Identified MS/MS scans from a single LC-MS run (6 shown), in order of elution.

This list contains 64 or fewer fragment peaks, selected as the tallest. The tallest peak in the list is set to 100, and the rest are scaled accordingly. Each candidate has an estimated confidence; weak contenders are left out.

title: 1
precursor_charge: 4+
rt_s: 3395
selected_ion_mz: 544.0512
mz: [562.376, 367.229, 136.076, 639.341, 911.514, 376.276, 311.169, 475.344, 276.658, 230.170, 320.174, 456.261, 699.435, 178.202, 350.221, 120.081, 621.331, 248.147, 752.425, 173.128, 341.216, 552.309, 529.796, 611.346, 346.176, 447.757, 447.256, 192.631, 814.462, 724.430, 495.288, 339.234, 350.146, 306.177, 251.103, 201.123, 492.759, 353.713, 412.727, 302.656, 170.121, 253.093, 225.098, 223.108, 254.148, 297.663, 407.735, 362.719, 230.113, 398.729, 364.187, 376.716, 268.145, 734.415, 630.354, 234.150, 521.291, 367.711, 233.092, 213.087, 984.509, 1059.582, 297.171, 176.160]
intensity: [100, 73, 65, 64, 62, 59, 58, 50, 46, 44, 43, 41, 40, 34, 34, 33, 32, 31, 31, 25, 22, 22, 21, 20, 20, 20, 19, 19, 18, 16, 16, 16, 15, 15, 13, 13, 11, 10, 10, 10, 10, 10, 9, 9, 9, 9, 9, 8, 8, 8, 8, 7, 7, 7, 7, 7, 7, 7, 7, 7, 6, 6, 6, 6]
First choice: [TMT6plex]-HQGSLYSLFPDHSVK[TMT6plex], confident
Matched peaks: 120.081 imm(F) | 136.076 imm(Y) | 173.128 internal SL-CO | 201.123 internal SL | 213.087 internal PD | 223.108 internal YS-CO | 225.098 internal HS | 230.170 intact tag | 233.092 internal YS-H2O | 248.147 b2++ | 251.103 internal YS | 253.093 internal DH | 268.145 b3-NH3++ | 276.658 b3++ | 311.169 b4-H2O++ | 320.174 b4++ | 339.234 a1 | 341.216 y4-H2O++ | 346.176 internal SLY-H2O | 350.146 internal PDH | 350.221 y4++ | 364.187 internal SLY | 367.229 b1 | 367.711 b5-H2O++ | 376.276 y1 | 376.716 b5++ | 398.729 y5-H2O++ | 407.735 y5++ | 447.256 y6-H2O++ | 447.757 y6-H2O++ M+1 | 456.261 y6++ | 475.344 y2 | 492.759 b7-H2O++ | 495.288 b2 | 529.796 y7++ | 552.309 b3 | 562.376 y3 | 611.346 a4 | 621.331 b4-H2O | 639.341 b4 | 699.435 y4 | 724.430 a5 | 734.415 b5-H2O | 752.425 b5 | 814.462 y5 | 911.514 y6 | 984.509 b7-H2O

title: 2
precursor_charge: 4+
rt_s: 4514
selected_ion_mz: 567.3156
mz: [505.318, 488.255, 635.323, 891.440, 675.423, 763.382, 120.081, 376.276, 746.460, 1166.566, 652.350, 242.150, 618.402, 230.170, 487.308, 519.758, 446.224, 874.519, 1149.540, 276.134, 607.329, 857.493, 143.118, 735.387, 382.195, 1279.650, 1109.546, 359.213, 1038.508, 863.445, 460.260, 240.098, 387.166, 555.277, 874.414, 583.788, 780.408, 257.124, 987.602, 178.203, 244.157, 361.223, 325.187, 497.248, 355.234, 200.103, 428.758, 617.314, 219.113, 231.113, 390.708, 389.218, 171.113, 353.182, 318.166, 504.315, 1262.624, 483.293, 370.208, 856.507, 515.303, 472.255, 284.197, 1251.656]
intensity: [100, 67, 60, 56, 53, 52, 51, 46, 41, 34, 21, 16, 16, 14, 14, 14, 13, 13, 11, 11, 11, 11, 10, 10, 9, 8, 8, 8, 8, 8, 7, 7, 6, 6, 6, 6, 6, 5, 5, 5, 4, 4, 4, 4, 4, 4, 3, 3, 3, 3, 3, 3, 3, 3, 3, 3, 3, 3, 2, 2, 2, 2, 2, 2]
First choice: [TMT6plex]-EEFQQFAGLLQAGIEK[TMT6plex], confident
Matched peaks: 120.081 imm(F) | 143.118 internal GL-CO | 171.113 internal GL | 200.103 internal QA | 219.113 internal FA | 230.170 intact tag | 242.150 internal LQ | 244.157 y2-H2O++ | 257.124 internal QQ | 276.134 internal FQ | 284.197 internal GLL | 355.234 internal LLQ | 359.213 b1 | 370.208 internal LQAG | 376.276 y1 | 389.218 internal FAGL | 428.758 y6-H2O++ | 460.260 a2 | 487.308 y2-H2O | 488.255 b2 | 505.318 y2 | 607.329 a3 | 617.314 b3-H2O | 618.402 y3 | 635.323 b3 | 675.423 y4 | 735.387 a4 | 746.460 y5 | 763.382 b4 | 856.507 y6-H2O | 857.493 y6-NH3 | 863.445 a5 | 874.414 b5-NH3 | 874.519 y6 | 891.440 b5 | 987.602 y7 | 1038.508 b6 | 1109.546 b7 | 1149.540 b8-NH3 | 1166.566 b8 | 1251.656 a9 | 1262.624 b9-NH3 | 1279.650 b9

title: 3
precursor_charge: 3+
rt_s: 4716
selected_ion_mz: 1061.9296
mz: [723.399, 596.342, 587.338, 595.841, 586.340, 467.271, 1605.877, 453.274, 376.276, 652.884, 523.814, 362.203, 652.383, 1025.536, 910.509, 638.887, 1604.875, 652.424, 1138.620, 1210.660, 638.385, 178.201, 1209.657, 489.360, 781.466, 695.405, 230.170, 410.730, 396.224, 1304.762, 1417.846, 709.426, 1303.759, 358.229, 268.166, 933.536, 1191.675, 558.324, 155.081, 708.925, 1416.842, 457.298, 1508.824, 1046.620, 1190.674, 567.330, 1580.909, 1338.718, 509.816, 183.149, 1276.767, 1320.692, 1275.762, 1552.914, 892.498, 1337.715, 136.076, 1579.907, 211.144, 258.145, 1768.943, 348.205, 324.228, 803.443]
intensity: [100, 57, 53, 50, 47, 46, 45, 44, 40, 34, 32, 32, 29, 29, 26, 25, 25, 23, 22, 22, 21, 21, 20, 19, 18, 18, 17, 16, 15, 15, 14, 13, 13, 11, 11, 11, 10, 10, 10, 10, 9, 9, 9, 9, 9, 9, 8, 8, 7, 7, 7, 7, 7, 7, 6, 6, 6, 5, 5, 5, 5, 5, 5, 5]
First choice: [TMT6plex]-QVEHPLLSGLLYPGLQALDEEYLK[TMT6plex], confident
Matched peaks: 136.076 imm(Y) | 155.081 internal PG | 183.149 internal PL-CO | 211.144 internal PL | 230.170 intact tag | 258.145 internal LSG | 268.166 internal PGL | 324.228 internal PLL | 348.205 internal HPL | 358.229 b1 | 362.203 b4++ | 376.276 y1 | 396.224 internal PGLQ | 410.730 b5++ | 457.298 b2 | 467.271 b6++ | 489.360 y2 | 523.814 b7++ | 558.324 b8-H2O++ | 567.330 b8++ | 586.340 b3 | 595.841 b9++ | 596.342 b9++ M+1 | 652.383 b10++ | 652.424 y3 | 652.884 b10++ M+1 | 695.405 a4 | 708.925 b11++ | 709.426 b11++ M+1 | 723.399 b4 | 781.466 y4 | 892.498 y5-H2O | 910.509 y5 | 933.536 b6 | 1025.536 y6 | 1046.620 b7 | 1138.620 y7 | 1190.674 b9 | 1191.675 b9 M+1 | 1209.657 y8 | 1210.660 y8 M+1 | 1275.762 a10 | 1276.767 a10 M+1 | 1303.759 b10 | 1304.762 b10 M+1 | 1320.692 y9-NH3 | 1337.715 y9 | 1338.718 y9 M+1 | 1416.842 b11 | 1417.846 b11 M+1 | 1579.907 b12 | 1580.909 b12 M+1 | 1604.875 y12 | 1605.877 y12 M+1

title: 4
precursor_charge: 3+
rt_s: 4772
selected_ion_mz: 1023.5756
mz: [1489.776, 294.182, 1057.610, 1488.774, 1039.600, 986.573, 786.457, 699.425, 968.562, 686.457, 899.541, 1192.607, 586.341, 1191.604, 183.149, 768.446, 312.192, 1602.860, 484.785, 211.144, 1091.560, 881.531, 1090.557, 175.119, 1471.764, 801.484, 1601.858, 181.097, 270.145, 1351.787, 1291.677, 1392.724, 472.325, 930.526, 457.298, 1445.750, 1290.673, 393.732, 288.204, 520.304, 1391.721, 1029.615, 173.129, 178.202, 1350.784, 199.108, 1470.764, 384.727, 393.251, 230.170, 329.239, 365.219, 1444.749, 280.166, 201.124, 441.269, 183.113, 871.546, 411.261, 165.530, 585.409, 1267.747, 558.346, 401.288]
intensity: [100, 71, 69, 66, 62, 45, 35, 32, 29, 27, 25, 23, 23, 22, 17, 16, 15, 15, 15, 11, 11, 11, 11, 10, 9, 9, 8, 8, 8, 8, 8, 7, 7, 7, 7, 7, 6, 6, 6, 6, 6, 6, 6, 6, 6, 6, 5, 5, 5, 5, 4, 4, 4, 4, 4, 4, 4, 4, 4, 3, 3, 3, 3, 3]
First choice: [TMT6plex]-VQELSLSAPLTVLPTVTC[Carbamidomethyl]EDTIAILR, confident
Matched peaks: 173.129 internal LS-CO | 175.119 y1 | 181.097 internal PT-H2O | 183.113 internal LS-H2O | 183.149 internal PL-CO | 199.108 internal PT | 201.124 internal LS | 211.144 internal PL | 230.170 intact tag | 288.204 y2 | 294.182 internal PLT-H2O | 312.192 internal PLT | 329.239 b1 | 401.288 y3 | 411.261 internal PLTV | 457.298 b2 | 472.325 y4 | 558.346 a3 | 585.409 y5 | 586.341 b3 | 686.457 y6 | 699.425 b4 | 768.446 b5-H2O | 786.457 b5 | 801.484 y7 | 871.546 a6 | 881.531 b6-H2O | 899.541 b6 | 930.526 y8 | 968.562 b7-H2O | 986.573 b7 | 1029.615 a8 | 1039.600 b8-H2O | 1057.610 b8 | 1090.557 y9 | 1091.560 y9 M+1 | 1191.604 y10 | 1192.607 y10 M+1 | 1267.747 b10 | 1290.673 y11 | 1291.677 y11 M+1 | 1350.784 b11-H2O | 1351.787 b11-H2O M+1 | 1391.721 y12 | 1392.724 y12 M+1 | 1470.764 y13-H2O | 1471.764 y13-H2O M+1 | 1488.774 y13 | 1489.776 y13 M+1 | 1601.858 y14 | 1602.860 y14 M+1

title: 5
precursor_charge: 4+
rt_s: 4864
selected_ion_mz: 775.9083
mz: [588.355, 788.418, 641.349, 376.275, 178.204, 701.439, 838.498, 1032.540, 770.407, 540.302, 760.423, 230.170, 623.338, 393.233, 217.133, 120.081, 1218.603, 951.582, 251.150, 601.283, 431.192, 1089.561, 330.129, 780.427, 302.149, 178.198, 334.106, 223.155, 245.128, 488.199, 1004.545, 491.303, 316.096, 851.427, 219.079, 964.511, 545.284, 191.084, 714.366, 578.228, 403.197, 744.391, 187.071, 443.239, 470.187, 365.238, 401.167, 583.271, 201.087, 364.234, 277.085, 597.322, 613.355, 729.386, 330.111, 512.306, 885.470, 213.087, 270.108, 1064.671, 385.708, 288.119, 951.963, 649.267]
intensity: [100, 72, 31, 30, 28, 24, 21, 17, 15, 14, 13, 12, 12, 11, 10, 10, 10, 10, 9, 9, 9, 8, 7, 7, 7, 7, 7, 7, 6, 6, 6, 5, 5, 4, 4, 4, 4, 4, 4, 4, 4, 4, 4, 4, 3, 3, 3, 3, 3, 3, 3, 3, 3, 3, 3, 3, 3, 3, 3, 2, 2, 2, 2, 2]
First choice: [TMT6plex]-YFTFPFGEM[Oxidation]ALSAEEALIHLPDK[TMT6plex], confident
Matched peaks: 120.081 imm(F) | 187.071 internal GE | 191.084 internal M[Oxidation]A-CO | 201.087 internal AE | 213.087 internal PD | 217.133 internal FP-CO | 219.079 internal M[Oxidation]A | 223.155 internal IH-CO | 230.170 intact tag | 245.128 internal FP | 251.150 internal IH | 270.108 internal SAE-H2O | 277.085 internal EM[Oxidation] | 288.119 internal SAE | 302.149 internal PFG | 316.096 internal GEM[Oxidation]-H2O | 330.129 internal AEE | 334.106 internal GEM[Oxidation] | 364.234 internal LIH | 365.238 a1 | 376.275 y1 | 393.233 b1 | 401.167 internal AEEA | 431.192 internal PFGE | 491.303 y2 | 512.306 a2 | 540.302 b2 | 578.228 internal PFGEM[Oxidation] | 588.355 y3 | 613.355 a3 | 623.338 b3-H2O | 641.349 b3 | 649.267 internal PFGEM[Oxidation]A | 701.439 y4 | 760.423 a4 | 770.407 b4-H2O | 788.418 b4 | 838.498 y5 | 885.470 b5 | 951.582 y6 | 1004.545 a6 | 1032.540 b6 | 1064.671 y7 | 1089.561 b7 | 1218.603 b8

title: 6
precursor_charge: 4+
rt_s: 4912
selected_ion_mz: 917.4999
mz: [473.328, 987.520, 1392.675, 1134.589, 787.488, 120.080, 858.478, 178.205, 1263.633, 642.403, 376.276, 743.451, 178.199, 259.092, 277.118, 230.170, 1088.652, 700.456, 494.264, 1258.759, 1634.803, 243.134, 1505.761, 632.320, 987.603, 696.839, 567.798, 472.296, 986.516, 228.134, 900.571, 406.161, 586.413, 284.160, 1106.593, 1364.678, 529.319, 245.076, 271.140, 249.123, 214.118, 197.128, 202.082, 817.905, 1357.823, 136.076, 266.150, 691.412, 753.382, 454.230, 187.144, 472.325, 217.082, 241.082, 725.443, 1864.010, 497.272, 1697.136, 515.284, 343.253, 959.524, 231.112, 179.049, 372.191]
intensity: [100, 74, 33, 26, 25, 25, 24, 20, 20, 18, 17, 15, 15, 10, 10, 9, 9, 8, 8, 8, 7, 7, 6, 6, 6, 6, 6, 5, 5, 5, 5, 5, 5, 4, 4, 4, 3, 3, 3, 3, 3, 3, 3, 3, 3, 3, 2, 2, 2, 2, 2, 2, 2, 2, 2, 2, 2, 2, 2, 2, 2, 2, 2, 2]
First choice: [TMT6plex]-IEGLTDEFEELEFLSTINVGLTSISNLPK[TMT6plex], confident
Matched peaks: 120.080 imm(F) | 202.082 internal SN | 214.118 internal NV | 217.082 internal TD | 228.134 internal IN | 230.170 intact tag | 241.082 internal EE-H2O | 243.134 internal EL | 245.076 internal DE | 249.123 internal EF-CO | 259.092 internal EE | 271.140 internal NVG | 277.118 internal EF | 343.253 b1 | 376.276 y1 | 406.161 internal EFE | 472.296 b2 | 473.328 y2 | 529.319 b3 | 586.413 y3 | 642.403 b4 | 700.456 y4 | 725.443 b5-H2O | 743.451 b5 | 787.488 y5 | 858.478 b6 | 900.571 y6 | 959.524 a7 | 987.520 b7 | 987.603 y7 | 1088.652 y8 | 1106.593 a8 | 1134.589 b8 | 1258.759 y10 | 1263.633 b9 | 1357.823 y11 | 1364.678 a10 | 1392.675 b10 | 1505.761 b11 | 1634.803 b12

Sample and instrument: The sample was prepared from Mus musculus. Experimental condition: run type: fraction series; material: liver; genotype: Hlcs floxed; time: 24 h fasted; tmt mix: eGFP-injected control and iCre-injected Hlcs liver knockout; fraction: 10. The protein sample was treated with trypsin for digestion. Mass spectrometer: Orbitrap Fusion Lumos. Fragmentation method: HCD.